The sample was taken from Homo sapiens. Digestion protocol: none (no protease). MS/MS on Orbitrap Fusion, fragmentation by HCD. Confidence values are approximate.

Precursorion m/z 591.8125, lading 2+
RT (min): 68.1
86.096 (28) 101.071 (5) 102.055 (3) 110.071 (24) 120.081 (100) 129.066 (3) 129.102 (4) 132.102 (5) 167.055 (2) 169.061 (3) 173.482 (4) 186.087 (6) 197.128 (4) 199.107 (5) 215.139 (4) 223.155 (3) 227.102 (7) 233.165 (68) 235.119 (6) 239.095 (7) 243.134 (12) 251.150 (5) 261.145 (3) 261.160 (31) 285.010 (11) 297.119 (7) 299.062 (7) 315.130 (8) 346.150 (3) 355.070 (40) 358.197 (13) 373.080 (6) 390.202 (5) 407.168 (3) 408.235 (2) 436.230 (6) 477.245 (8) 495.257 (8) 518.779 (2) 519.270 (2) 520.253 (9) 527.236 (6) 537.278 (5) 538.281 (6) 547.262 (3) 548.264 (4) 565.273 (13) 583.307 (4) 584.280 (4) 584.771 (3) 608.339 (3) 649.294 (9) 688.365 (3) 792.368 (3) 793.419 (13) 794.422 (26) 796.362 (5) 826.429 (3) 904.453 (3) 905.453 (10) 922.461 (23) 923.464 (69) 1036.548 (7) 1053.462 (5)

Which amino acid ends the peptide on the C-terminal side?
L/I = leucine or isoleucine.

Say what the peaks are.
F immonium 120.081 | a2 233.165 | b2 261.160 | L/I immonium 86.096 | H immonium 110.071 | y7 793.419 | y3 358.197 | y2-H2O 243.134 | b8-NH3 905.453 | internal EGQ 315.130 | y4 495.257 | y4-H2O 477.245 | internal EGQ-H2O 297.119 | internal PE 227.102 | internal GQIH 436.230 | internal HP 235.119 | internal GQ 186.087 | Q immonium 101.071 | internal IH 251.150 | internal PE-CO 199.107 | y1 132.102 | b3 390.202 | internal IH-CO 223.155 | y5 608.339 | E immonium 102.055 | y2 261.145 | b6 688.365

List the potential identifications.
FLEGQIHPEL, confident, 99%

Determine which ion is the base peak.
m/z 120.081 represents F immonium, namely the immonium ion of phenylalanine.

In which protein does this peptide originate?
BOS complex subunit NOMO1 (NOMO1, Q15155), residues 802 to 811; it is shared, with other genes numbering 2.